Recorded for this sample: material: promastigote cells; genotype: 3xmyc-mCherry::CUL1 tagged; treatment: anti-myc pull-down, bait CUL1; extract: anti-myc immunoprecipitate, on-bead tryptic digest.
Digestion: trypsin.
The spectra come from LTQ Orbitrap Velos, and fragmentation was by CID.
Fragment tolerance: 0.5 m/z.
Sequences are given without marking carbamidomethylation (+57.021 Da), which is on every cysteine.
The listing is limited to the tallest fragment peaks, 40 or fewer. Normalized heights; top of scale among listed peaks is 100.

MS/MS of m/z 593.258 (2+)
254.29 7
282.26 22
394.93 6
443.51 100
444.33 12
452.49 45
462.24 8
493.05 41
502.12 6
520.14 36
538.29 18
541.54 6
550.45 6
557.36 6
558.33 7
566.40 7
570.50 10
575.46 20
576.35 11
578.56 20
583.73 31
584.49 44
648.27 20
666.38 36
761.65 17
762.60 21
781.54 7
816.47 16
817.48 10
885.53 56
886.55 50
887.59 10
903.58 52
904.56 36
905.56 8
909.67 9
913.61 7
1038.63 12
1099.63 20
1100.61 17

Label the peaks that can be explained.
520.14 (y4), 648.27 (y5 +Q), 761.65 (y6 +I), 538.29 (b4), 666.38 (b5 +Q), 781.54 (b6 +D), 909.67 (b7 +Q), 1038.63 (b8 +E), 502.12 (y4-18), 584.49 (precursor-18(2+))

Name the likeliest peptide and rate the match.
YFNIQDQEE
Estimated confidence: 99%